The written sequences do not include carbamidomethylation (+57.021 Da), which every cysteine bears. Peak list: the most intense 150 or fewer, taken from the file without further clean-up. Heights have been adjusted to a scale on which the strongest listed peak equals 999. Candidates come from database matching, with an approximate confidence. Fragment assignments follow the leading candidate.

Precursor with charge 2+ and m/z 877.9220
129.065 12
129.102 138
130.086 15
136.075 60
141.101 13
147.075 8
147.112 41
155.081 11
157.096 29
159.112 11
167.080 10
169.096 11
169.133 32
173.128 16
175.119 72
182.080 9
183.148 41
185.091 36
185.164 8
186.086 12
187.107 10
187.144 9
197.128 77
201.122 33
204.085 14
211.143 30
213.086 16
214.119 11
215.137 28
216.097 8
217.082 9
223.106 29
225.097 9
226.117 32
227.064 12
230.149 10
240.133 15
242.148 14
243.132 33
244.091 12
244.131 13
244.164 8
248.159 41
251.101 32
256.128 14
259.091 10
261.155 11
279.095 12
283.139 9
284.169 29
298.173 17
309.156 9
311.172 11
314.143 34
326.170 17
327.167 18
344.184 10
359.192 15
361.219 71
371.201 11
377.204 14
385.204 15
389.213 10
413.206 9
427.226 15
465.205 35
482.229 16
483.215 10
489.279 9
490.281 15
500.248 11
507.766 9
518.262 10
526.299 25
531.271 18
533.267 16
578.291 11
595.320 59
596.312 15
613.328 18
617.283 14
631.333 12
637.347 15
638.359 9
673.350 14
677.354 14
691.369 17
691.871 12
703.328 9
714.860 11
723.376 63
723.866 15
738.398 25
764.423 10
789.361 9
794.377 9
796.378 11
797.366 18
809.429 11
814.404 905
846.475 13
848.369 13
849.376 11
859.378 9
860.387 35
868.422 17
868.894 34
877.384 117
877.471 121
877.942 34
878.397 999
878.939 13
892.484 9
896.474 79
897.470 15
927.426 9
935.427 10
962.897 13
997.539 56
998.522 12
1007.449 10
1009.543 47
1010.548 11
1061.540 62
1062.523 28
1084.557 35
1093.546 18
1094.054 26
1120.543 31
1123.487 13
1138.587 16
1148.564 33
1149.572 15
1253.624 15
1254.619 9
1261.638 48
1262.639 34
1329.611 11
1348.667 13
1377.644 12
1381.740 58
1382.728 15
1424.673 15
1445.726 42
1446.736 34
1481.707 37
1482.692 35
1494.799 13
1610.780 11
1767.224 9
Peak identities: y1-18 (129.102), y1-17 (130.086), a2 (147.075), y1 (147.112), y2-18 (230.149), y2 (248.159), b3-18 (256.128), y3-18 (359.192), y3 (377.204), y4 (490.281), y5 (637.347), y6 (738.398), y7 (809.429), b9 (859.378), y8 (896.474), y8 isotope (897.470), y9 (1009.543), y9 isotope (1010.548), y10 (1138.587), y11 (1253.624), y11 isotope (1254.619), y13 (1424.673), y14 (1481.707)
Proposed peptide: SSVGGNDELSATFLETK
Conf.: 0.90
PTMs: none | Molecular formula: C74H119N19O30 | Calculated mass: 1753.8370 Da | Explained intensity: 12% | Source protein: E3 SUMO-protein ligase RanBP2 (Ranbp2, Q9ERU9) | Residues: 271-287 | Observed mass: 1753.829 Da | Order not fixed by the main ion series: S1-V3, G5-N6

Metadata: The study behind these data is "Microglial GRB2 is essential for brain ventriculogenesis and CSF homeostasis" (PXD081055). Sample: Mus musculus. Experimental condition: material: whole brain; genotype: wild type (Grb2 fl/fl control). The sample was digested using trypsin. MS2 spectra: HCD, acquired on Q Exactive Plus.